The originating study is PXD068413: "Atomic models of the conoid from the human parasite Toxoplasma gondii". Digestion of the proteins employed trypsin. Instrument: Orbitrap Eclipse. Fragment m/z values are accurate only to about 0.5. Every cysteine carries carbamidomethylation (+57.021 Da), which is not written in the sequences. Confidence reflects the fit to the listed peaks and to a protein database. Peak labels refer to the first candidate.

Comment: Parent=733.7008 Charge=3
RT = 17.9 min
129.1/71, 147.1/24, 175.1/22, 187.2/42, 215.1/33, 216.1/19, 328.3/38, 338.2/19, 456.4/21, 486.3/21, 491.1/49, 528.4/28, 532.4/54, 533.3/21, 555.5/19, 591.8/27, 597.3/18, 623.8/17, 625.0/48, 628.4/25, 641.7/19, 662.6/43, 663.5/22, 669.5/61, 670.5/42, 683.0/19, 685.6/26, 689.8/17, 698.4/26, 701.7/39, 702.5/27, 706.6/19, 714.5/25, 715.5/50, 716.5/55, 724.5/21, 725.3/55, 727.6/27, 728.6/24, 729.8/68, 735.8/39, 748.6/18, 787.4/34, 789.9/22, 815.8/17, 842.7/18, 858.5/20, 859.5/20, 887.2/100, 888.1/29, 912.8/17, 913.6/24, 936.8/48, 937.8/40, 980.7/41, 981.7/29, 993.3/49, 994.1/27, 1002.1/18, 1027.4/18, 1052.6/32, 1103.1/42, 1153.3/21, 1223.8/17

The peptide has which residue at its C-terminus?
Lysine, K.

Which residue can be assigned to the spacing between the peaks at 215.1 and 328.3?
Here the gap is 113.2, a match for leucine or isoleucine (L/I) with its residue mass of 113.1.

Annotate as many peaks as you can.
m/z 147.1: y1
m/z 532.4: y9(2+)
m/z 689.8: y12(2+)
m/z 725.3: y13(2+)
m/z 789.9: y14(2+)
m/z 858.5: y15(2+)
m/z 887.2: y16(2+)
m/z 591.8: y16(3+)
m/z 936.8: y17(2+)
m/z 993.3: y18(2+)
m/z 662.6: y18(3+)
m/z 215.1: b2
m/z 328.3: b3
m/z 1223.8: b12
m/z 912.8: b17(2+)
m/z 1027.4: b19(2+)
m/z 129.1: y1-H2O
m/z 187.2: a2
m/z 456.4: a5
m/z 625.0: y17(3+) or y11(2+)

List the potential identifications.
{"TLLVGHEAEADSRDEAETKK": "99%"}

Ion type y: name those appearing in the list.
y1, y9, y12, y13, y14, y15, y16, y17 and y18.

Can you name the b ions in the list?
b2, b3, b12, b17 and b19.

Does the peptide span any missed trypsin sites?
2, located after R13 and K19.

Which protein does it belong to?
Calreticulin family protein (TGME49_310320, A0A125YME5), residues 395 to 414.